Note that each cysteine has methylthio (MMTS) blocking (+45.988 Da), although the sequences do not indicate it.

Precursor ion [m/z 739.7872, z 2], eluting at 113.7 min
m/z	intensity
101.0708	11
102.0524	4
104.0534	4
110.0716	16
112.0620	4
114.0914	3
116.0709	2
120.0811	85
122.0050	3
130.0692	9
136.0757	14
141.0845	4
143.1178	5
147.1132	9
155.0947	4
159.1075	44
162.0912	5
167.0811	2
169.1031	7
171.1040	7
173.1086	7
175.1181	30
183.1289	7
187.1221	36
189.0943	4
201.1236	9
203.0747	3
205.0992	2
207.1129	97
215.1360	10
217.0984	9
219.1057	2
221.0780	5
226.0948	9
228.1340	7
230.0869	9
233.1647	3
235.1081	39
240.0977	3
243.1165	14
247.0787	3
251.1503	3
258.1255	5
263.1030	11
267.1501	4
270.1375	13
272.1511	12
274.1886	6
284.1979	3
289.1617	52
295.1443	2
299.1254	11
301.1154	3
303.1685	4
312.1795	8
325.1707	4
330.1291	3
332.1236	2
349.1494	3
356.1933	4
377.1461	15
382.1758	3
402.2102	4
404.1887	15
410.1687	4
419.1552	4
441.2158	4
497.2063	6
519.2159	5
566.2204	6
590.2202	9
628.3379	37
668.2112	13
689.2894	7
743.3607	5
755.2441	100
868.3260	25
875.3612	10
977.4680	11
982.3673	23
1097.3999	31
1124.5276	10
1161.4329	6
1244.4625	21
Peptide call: SFFDNISCDDNR - 0.99
PTMs: only the fixed ones
Molecular formula: C60H87N17O23S2
Monoisotopic mass: 1477.5602 Da
Precursor mass error: -0.2 ppm
Intensity explained: 56%
Cleavages seen: 10 of 11
Organism: Gallus gallus
Neutral mass: 1477.560 Da
Residues whose order the peaks leave open: S1-F2
Peak annotations:
- y6, 755.2441
- a2, 207.1129
- imm. F, 120.0811
- y2, 289.1617
- b2, 235.1081
- y9, 1097.3999
- y1, 175.1181
- y7, 868.3260
- y8, 982.3673
- y10, 1244.4625
- int(FDN), 377.1461
- y3, 404.1887
- y5, 668.2112
- int(FD), 263.1030
- b2-H2O, 217.0984
- int(IS), 201.1236
- int(NI), 228.1340
- b4, 497.2063
- y4, 519.2159
- int(FF-CO), 267.1501
- int(FFD), 410.1687
- b3, 382.1758
- int(FF), 295.1443

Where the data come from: The biological source of the sample is Gallus gallus. Sample conditions: strain: specific-pathogen-free White Leghorn; material: spleen; time: 4 days post-infection. The protease here was trypsin. Run on Q Exactive.